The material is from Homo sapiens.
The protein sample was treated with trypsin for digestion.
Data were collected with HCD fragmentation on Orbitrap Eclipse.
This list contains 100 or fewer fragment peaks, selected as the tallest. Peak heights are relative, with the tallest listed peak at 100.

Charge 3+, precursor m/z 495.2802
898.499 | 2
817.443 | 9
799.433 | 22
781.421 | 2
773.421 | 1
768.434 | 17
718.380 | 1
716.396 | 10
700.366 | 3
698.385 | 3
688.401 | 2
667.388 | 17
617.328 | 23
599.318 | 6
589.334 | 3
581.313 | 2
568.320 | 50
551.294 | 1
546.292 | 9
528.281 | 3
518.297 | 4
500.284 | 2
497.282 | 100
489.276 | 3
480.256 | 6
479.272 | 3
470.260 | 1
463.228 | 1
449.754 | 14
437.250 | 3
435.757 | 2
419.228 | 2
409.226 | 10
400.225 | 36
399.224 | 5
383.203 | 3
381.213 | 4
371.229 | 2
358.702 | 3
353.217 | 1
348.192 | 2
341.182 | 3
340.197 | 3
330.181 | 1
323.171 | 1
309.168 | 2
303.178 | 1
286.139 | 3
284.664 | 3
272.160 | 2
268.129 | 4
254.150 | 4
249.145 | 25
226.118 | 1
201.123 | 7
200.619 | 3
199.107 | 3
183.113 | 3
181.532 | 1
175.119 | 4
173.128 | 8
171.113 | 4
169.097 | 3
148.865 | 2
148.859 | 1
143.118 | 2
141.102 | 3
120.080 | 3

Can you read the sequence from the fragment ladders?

The precursor ion at m/z 495.2802 carries charge 3+, so its neutral mass is 1482.819 Da.

Series: y; read from: C-terminus; start: water plus a proton (19.018):
y1 175.119: +156.101 = R
y 303.178: +128.059 = a gap that may be Q, or A + G (this step gives no order)
y 400.225: +97.047 = P
y 497.282: +97.057 = P
y 568.320: +71.038 = A
y 667.388: +99.068 = V
y 768.434: +101.046 = T
Difference between MH+ and the last y ion: 715.39 = a stretch of undetermined residues

b series from the N-terminal end, starting value H+ (1.007):
b2 199.107: +198.100 = a gap that may be P + T (this step gives no order)
b3 286.139: +87.032 = S
b4 399.224: +113.085 = L/I
b5 546.292: +147.068 = F
b6 617.328: +71.036 = A
b7 716.396: +99.068 = V
b8 817.443: +101.047 = T

So far the sequence reads [gap 198.100]SLFAVTVAPP[gap 128.059]R, with masses in place of the unread parts. Mass does not tell L from I, so L stands for either.

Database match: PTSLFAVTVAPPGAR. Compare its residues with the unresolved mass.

The gap of 198.100 is PT, calculated 198.100.
The gap of 128.059 is GA, calculated 128.059.
The whole peptide comes to 1482.819 Da, against 1482.819 measured.

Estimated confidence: secure, 99%
Fragment ions: 175.119 -> y1, 303.178 -> y3, 400.225 -> y4, 200.619 -> y4++, 497.282 -> y5, 249.145 -> y5++, 568.320 -> y6, 284.664 -> y6++, 667.388 -> y7, 768.434 -> y8, 199.107 -> b2, 286.139 -> b3, 399.224 -> b4, 546.292 -> b5, 617.328 -> b6, 716.396 -> b7, 817.443 -> b8, 383.203 -> y4-NH3, 480.256 -> y5-NH3, 551.294 -> y6-NH3, 268.129 -> b3-H2O, 381.213 -> b4-H2O, 528.281 -> b5-H2O, 599.318 -> b6-H2O, 698.385 -> b7-H2O, 799.433 -> b8-H2O, 898.499 -> b9-H2O, 171.113 -> a2, 371.229 -> a4, 518.297 -> a5, 589.334 -> a6, 688.401 -> a7, 489.276 -> prec-H2O+++, 141.102 -> internal AP-CO, 169.097 -> internal AP, 173.128 -> internal SL-CO, 183.113 -> internal SL-H2O, 201.123 -> internal SL, 226.118 -> internal PGA, 254.150 -> internal AVT-H2O, 272.160 -> internal AVT, 323.171 -> internal APPG, 330.181 -> internal SLF-H2O, 348.192 -> internal SLF, 419.228 -> internal SLFA, 120.080 -> imm F